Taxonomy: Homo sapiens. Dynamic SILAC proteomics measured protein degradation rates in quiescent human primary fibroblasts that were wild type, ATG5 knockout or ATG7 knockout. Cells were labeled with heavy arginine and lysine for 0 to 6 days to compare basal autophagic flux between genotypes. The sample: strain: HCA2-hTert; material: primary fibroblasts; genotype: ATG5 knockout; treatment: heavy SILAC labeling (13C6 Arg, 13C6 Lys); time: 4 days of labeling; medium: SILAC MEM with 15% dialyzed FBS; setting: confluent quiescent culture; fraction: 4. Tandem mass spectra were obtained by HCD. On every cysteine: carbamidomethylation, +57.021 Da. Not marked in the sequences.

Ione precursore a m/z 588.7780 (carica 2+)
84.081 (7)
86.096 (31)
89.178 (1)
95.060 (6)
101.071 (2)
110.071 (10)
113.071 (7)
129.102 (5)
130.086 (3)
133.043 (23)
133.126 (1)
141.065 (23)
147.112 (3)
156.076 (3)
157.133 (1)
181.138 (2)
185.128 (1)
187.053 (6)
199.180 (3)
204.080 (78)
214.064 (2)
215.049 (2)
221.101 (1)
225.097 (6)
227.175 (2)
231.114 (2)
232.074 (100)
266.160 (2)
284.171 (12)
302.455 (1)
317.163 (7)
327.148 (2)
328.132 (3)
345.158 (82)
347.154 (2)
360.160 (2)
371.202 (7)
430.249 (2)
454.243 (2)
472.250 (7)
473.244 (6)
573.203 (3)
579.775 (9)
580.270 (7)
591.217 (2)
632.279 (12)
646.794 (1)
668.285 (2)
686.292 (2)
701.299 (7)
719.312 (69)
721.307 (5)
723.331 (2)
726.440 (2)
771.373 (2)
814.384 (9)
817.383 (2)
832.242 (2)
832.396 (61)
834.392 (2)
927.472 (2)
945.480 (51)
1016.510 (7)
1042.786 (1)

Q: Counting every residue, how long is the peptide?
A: 10 residues in total.

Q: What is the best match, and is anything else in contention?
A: CALLSCTSHK
Probability correct: 99%

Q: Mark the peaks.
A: {"b2+": 232.074, "b3+": 345.158, "a2+": 204.080, "y6+": 719.312, "y7+": 832.396, "y8+": 945.480, "imm. L/I": 86.096, "a1+": 133.043, "y5+": 632.279, "y2+": 284.171, "imm. H": 110.071, "parent-H2O++": 579.775, "y7-H2O+": 814.384, "imm. K-NH3": 84.081, "y3+": 371.202, "parent-NH3++": 580.270, "y4+": 472.250, "a3+": 317.163, "y6-H2O+": 701.299, "y9+": 1016.510, "int(SH)": 225.097, "y8++": 473.244, "y1-H2O+": 129.102, "y1+": 147.112, "int(LL-CO)": 199.180, "y1-NH3+": 130.086, "y2-H2O+": 266.160, "y8-H2O+": 927.472, "y6++": 360.160, "b3-H2O+": 327.148, "int(LL)": 227.175, "b2-H2O+": 214.064, "y4-H2O+": 454.243, "int(AL)": 185.128, "int(AL-CO)": 157.133}

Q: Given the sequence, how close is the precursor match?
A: The calculated m/z comes out at 588.7786, for an error of -1.1 ppm.

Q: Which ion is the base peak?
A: The signal at m/z 232.074 corresponds to b2+, namely the first 2 residues (CA), charge 1+.